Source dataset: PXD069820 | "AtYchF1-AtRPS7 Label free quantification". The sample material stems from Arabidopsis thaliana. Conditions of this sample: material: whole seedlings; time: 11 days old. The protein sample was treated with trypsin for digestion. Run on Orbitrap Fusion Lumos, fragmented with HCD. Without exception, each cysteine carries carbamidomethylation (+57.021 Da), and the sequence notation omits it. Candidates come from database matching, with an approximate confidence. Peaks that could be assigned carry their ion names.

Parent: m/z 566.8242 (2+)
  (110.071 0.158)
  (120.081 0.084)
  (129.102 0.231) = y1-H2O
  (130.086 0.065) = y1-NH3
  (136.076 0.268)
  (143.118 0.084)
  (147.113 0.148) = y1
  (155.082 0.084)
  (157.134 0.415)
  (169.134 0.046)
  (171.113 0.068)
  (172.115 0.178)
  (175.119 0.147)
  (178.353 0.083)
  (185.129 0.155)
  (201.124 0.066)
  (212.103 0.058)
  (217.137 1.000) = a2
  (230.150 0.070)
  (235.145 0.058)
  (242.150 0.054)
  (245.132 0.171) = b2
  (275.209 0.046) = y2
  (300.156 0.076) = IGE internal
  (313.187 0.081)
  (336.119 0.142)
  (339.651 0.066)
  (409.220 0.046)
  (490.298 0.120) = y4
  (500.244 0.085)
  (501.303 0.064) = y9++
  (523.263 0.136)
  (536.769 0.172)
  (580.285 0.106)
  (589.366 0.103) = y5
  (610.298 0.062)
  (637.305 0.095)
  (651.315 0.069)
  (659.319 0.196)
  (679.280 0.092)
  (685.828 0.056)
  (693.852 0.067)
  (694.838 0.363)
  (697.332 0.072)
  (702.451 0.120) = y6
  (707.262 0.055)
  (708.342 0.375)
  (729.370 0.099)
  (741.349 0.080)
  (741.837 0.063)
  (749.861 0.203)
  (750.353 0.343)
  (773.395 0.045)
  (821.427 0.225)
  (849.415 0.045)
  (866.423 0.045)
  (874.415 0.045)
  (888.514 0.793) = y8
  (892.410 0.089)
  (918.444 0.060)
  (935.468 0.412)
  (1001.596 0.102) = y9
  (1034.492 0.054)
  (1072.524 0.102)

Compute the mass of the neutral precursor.
1131.634 Da = 2 × (m/z − 1.00728).

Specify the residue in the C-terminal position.
K (lysine).

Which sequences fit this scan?
MIGELVNTKK
Assignment confidence: very strong
Next best: none
Likely also present: ALQAGTSHNLGQNFSR/3 at m/z 567.62, with 175.119 (y1) | 185.129 (b2) | 313.187 (b3) | 409.220 (y3) | 523.263 (y4) | 651.315 (y5) | 708.342 (y6) | 821.427 (y7) | 935.468 (y8) | 1072.524 (y9)